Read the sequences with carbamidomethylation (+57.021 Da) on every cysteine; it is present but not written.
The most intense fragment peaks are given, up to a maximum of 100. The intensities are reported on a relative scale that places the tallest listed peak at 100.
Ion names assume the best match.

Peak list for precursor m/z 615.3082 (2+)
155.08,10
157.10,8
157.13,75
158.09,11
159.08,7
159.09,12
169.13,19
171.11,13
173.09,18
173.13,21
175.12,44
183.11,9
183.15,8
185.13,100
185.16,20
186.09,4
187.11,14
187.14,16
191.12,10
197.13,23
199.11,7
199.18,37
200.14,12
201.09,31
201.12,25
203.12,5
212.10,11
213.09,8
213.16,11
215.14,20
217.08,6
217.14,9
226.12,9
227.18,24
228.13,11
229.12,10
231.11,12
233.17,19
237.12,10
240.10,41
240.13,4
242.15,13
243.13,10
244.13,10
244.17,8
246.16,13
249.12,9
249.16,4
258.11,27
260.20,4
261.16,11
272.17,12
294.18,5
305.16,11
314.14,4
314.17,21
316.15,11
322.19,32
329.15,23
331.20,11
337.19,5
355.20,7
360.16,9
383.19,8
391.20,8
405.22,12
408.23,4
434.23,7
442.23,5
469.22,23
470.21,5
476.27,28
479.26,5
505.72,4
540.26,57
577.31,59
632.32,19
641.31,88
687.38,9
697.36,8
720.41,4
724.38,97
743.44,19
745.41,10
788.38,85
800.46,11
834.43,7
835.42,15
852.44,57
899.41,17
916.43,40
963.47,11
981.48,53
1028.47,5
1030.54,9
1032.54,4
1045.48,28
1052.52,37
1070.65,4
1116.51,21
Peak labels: -
Peptide call: unknown
Measured neutral mass: 1228.602 Da

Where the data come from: Proteolysis was carried out with trypsin. Measured on Q Exactive.